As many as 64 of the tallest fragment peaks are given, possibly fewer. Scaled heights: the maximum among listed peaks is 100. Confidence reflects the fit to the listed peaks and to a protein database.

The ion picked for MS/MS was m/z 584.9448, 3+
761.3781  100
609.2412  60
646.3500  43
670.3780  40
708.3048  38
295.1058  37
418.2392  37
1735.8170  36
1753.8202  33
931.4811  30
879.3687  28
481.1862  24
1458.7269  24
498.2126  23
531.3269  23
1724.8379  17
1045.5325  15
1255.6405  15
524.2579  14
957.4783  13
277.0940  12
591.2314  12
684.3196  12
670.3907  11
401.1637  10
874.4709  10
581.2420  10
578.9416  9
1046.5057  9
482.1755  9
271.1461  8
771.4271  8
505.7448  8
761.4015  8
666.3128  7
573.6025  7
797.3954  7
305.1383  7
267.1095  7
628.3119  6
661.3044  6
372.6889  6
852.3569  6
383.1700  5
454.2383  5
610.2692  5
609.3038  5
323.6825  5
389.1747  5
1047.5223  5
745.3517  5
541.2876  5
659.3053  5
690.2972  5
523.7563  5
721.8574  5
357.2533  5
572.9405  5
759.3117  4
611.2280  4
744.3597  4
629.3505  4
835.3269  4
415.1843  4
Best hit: (fo)-HEWQVNGLDDIKDR
Estimated confidence: fairly confident, 85%
Modifications: formylation on the N-terminus | Calculated monoisotopic mass: 1751.8227 Da | Bonds covered: 10 of 13 | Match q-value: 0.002 | Stretches of unproven order: H1-E2, K12-R14
Fragment ions: {"a2": 267.1095, "b2-H2O": 277.0940, "b2": 295.1058, "y5 2+": 323.6825, "internal GLDD": 401.1637, "y3": 418.2392, "b3": 481.1862, "y4": 531.3269, "prec-H2O 3+": 578.9416, "a4": 581.2420, "b4-H2O": 591.2314, "b4": 609.2412, "y11-NH3 2+": 628.3119, "y5": 646.3500, "b11-H2O 2+": 659.3053, "b5-H2O": 690.2972, "b5": 708.3048, "y6-NH3": 744.3597, "y6": 761.3781, "y7": 874.4709, "b7": 879.3687, "y8": 931.4811, "y9": 1045.5325, "y11-NH3": 1255.6405, "y12": 1458.7269}

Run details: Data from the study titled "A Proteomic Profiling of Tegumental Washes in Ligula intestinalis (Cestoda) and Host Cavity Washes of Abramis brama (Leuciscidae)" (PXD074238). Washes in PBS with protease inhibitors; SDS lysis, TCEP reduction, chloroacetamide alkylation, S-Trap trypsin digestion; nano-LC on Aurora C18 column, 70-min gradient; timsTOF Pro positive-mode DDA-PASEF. The sample: extract: PBS wash with protease inhibitors. Enzyme used for proteolysis: trypsin. Mass spectrometer: timsTOF Pro.